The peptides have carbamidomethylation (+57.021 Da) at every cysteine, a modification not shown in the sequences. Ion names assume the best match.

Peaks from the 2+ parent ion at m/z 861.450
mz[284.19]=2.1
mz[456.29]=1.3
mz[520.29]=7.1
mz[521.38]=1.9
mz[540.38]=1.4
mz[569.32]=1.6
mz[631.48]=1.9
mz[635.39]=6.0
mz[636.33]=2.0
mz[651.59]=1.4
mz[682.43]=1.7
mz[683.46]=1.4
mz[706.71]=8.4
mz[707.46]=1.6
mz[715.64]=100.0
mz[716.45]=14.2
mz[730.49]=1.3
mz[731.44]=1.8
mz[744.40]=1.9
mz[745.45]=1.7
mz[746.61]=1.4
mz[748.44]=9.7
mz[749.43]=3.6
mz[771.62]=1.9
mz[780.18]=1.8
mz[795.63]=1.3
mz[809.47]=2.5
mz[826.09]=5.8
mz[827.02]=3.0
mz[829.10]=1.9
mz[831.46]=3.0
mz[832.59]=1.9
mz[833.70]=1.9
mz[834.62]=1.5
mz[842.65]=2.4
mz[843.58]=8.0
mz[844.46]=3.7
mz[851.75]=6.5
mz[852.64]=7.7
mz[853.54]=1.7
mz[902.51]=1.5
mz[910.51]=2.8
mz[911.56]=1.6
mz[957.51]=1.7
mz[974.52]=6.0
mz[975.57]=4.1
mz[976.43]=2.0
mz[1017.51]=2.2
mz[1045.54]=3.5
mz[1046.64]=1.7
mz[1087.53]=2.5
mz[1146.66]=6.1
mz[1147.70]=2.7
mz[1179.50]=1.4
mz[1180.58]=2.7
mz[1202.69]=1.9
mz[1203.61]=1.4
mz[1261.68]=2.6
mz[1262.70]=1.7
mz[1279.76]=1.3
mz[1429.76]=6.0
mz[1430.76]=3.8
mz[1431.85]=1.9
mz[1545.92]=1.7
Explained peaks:
y(4): 520.29
y(5) +D: 635.39
y(6) +L: 748.44
y(9) +ALL: 1045.54
y(10) +T: 1146.66
y(11) +D: 1261.68
y(13)^2 +PA: 715.64
b(10): 1087.53
y(13)-H2O^2: 706.71
prec-H2O^2: 852.64
y(4)+i: 521.38
y(5)+i: 636.33
y(6)+i: 749.43
y(9)+i: 1046.64
y(10)+i: 1147.70
y(11)+i: 1262.70
Best hit: YEPADTALLLDNMKK
Conf.: 0.99
Elemental formula: C76H124N18O25S
Calculated mass: 1720.8706 Da
Intensity explained: 56%
Bond coverage: 7 of 14
Order not fixed by the main ion series: Y1-E2, P3-A4, A7-L9, N12-K15

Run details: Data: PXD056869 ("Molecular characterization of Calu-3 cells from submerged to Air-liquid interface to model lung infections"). The sample material stems from Homo sapiens. Sample details: strain: Calu-3; material: lung epithelial cells. Proteolysis: trypsin. Acquired on LTQ Orbitrap Velos with CID. Fragment tolerance: 0.5 m/z.